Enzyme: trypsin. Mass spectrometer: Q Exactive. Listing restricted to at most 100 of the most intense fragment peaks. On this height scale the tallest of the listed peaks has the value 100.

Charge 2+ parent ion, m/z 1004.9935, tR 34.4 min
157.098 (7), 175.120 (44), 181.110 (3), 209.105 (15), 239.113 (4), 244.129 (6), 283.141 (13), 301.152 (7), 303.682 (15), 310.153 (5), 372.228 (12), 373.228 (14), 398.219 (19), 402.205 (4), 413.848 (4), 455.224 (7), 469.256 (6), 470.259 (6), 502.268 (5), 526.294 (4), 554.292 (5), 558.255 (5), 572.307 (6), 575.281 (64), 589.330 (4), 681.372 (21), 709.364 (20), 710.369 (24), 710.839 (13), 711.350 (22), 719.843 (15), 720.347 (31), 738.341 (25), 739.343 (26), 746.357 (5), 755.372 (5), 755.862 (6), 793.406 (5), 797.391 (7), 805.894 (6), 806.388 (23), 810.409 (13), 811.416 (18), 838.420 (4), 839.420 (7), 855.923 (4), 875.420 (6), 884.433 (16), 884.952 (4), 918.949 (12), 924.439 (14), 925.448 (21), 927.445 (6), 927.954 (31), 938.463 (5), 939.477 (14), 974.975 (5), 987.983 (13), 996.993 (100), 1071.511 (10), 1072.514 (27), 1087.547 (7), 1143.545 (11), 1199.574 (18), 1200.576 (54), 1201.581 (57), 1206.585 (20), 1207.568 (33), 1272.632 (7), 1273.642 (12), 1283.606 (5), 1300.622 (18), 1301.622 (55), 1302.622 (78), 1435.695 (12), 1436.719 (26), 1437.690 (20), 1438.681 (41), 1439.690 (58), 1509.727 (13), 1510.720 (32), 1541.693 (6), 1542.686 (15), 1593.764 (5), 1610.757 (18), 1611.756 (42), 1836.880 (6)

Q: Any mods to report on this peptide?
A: No reportable modification.

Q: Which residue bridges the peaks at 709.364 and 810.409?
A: The separation is 101.045, consistent with threonine (T) at residue mass 101.048.

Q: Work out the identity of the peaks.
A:
mz,ion
175.120,y(1) +R
575.281,y(5)
738.341,y(6) +Y
924.439,y(8) +SV
1071.511,y(9) +F
1199.574,y(11) +GA
1300.622,y(12) +T
1437.690,y(13) +H
157.098,b(2) +GV
244.129,b(3) +S
301.152,b(4) +G
572.307,b(7) +VTA
709.364,b(8) +H
810.409,b(9) +T
938.463,b(11) +GA
558.255,y(5)-17
1283.606,y(12)-17
710.839,y(13)-17^2+
746.357,y(14)-17^2+
283.141,b(4)-18
554.292,b(7)-18
681.372,a(8)
310.153,internal-TAH

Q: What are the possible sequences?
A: GVSGVTAHTGAFSVYPSTDR
Certainty: 0.99

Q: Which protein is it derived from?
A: DUF541 domain-containing protein (C5615_31415, A0A2S8IAU5, Burkholderia cepacia), residues 92 to 111 (not unique: other genes encoding it, 3).

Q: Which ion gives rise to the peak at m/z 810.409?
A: m/z 810.409: b(9), the first 9 residues (GVSGVTAHT), charge 1+.

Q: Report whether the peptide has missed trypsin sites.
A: Count: 0.